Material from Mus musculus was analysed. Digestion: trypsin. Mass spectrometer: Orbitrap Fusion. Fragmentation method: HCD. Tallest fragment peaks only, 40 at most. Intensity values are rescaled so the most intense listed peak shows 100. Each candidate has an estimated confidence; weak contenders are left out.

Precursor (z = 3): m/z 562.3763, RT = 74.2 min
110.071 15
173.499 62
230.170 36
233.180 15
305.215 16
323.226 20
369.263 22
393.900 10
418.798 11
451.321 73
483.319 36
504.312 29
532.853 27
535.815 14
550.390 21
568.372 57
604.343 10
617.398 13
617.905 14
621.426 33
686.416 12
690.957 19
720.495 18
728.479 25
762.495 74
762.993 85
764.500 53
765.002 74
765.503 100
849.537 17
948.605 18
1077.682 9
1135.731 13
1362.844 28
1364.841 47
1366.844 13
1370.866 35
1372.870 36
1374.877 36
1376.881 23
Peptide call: [TMTpro]-K[TMTpro]VEVAVK[TMTpro]
Est. probability: 99%
Mods: a TMTpro tag on the N-terminus, a TMTpro tag on K1 and a TMTpro tag on K7
Chemical formula: C59[13C]21H140N12[15N]6O19
Explained intensity: 30%
Bonds covered: 6 of 6
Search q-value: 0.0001
Stretches of unproven order: none
Identified fragments: whole tag 305.215 | b1++ 369.263 | b2++ 418.798 | y1 451.321 | b3++ 483.319 | b4++ 532.853 | y2 550.390 | b5++ 568.372 | b6++ 617.905 | y3 621.426 | y4 720.495 | y5 849.537 | y6 948.605 | b5 1135.731